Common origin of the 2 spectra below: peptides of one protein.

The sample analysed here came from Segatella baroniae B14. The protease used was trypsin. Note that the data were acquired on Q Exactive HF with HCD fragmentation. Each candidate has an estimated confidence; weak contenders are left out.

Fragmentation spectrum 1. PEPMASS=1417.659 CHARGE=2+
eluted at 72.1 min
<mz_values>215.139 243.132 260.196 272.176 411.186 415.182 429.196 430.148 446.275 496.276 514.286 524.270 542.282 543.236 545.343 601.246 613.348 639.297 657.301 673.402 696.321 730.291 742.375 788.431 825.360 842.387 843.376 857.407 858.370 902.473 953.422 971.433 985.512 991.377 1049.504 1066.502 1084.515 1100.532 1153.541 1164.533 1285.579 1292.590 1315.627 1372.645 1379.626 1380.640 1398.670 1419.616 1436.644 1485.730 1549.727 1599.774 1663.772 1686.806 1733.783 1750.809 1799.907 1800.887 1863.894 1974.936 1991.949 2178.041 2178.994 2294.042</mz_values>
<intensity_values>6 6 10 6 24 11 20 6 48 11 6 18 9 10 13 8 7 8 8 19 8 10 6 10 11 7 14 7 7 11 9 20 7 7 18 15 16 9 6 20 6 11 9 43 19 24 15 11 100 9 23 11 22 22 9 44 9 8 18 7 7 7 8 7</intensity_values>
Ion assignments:
y12: 1436.644
y3: 446.275
y15: 1750.809
y12-CH4SO: 1372.645
b4-H2O: 411.186
y11 M+1: 1380.640
y13: 1549.727
y14: 1663.772
y15-CH4SO: 1686.806
b4: 429.196
b9: 971.433
y9: 1164.533
y5: 673.402
y11: 1379.626
y16: 1863.894
b5-H2O: 524.270
y8: 1049.504
b10: 1084.515
b10-H2O: 1066.502
b13: 1398.670
b8: 843.376
y4: 545.343
b8-H2O: 825.360
y14-CH4SO: 1599.774
int. ADID: 415.182
y12-NH3: 1419.616
y7: 902.473
y10: 1292.590
y2: 260.196
y6: 788.431
y15-NH3: 1733.783
y9-CH4SO: 1100.532
y13-CH4SO: 1485.730
y11-CH4SO: 1315.627
b5: 542.282
b9-H2O: 953.422
b6: 657.301
b6-H2O: 639.297
b7-H2O: 696.321
y17-NH3: 1974.936
y17: 1991.949
y8-CH4SO: 985.512
a5: 514.286
b12: 1285.579
a2: 215.139
b2: 243.132
b11-H2O: 1153.541
Proposed sequence: ELADIDGEQLSNIGSQDM(+15.99)NDQVWLK - 99%

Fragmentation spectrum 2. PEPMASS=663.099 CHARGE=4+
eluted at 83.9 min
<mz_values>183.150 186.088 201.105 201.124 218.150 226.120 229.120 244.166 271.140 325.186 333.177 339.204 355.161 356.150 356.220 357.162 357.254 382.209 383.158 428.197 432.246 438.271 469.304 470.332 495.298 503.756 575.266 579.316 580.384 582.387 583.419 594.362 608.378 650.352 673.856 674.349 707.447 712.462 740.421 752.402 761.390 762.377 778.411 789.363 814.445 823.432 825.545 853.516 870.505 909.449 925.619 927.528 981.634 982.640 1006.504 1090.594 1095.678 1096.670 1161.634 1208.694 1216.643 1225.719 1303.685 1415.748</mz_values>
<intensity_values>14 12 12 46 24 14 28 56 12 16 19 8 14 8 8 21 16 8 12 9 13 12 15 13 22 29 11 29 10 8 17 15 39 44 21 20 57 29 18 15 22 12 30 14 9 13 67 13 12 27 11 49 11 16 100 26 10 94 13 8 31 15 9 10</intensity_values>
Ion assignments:
y9: 1006.504
b7: 707.447
b9: 927.528
y2-NH3: 201.124
y6: 650.352
b6: 608.378
y11: 1216.643
y7: 778.411
y9 2+: 503.756
y5: 579.316
y8: 909.449
b10: 1090.594
y2: 218.150
b5: 495.298
y7-NH3: 761.390
int. PMQ: 357.162
y3: 333.177
int. PQV: 325.186
int. PQVGIV: 594.362
int. PQ: 226.120
a2: 183.150
b11: 1161.634
y4: 432.246
b8: 870.505
int. AN: 186.088
b4: 438.271
int. PMQAF: 575.266
b14-H2O: 1415.748
a6: 580.384
y12: 1303.685
int. PMQA: 428.197
b3: 339.204
int. PQVG: 382.209
Proposed sequence: LPQVGIVYGYANASPLPMQAFVDAK - 99%
Likely co-fragmented peptide: VENGVLEILLPK [z=2] - b2 229.120, y2 244.166, y3 357.254, y4 470.332, y5 583.419, y6 712.462, y7 825.545, y9 981.634, y10 1095.678

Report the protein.
Putative L-asparaginase (PBR_1713, D8DV97).

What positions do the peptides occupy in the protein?
ELADIDGEQLSNIGSQDMNDQVWLK (65-89), LPQVGIVYGYANASPLPMQAFVDAK (235-259).

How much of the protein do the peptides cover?
The peptides include 50 of the 350 residues of the protein (14%).